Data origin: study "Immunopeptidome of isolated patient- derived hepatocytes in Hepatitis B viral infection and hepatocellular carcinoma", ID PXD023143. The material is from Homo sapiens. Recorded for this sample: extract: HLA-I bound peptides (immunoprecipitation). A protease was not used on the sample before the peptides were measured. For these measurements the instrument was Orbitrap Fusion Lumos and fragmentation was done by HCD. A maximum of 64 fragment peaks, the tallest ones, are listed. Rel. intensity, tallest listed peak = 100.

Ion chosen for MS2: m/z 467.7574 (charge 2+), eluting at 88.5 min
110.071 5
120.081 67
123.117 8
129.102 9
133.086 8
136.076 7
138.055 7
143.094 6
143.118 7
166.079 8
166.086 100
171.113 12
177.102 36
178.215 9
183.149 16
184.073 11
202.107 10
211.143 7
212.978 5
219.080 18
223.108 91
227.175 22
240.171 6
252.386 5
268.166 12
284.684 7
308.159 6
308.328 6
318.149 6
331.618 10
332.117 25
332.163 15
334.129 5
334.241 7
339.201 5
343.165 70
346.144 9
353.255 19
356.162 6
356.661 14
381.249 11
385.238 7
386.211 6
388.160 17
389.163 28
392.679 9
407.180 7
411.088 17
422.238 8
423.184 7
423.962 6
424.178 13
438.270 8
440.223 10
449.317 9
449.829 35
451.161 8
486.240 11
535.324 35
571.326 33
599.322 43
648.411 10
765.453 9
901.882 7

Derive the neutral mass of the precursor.
It comes to 933.500 Da, via (m/z − 1.00728) × 2.

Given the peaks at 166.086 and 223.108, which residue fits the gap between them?
The residue matching the gap of 57.022 is glycine (G), residue mass 57.021.

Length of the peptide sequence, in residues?
Residues: 9.

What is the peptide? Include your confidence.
{"AM(+15.99)IGPIIGF": "99%"}

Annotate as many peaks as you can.
imm. F at 120.08, y1+ at 166.09, b2+ at 219.08, y2+ at 223.11, b3-CH4SO+ at 268.17, int(M(+15.99)IG) at 318.15, b3+ at 332.16, int(IGPI) at 381.25, b5-CH4SO+ at 422.24, b5+ at 486.24, b6-CH4SO+ at 535.32, a6+ at 571.33, b6+ at 599.32, b7-CH4SO+ at 648.41

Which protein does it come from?
Solute carrier organic anion transporter family member 1B1 (SLCO1B1, Q9Y6L6), residues 216 to 224.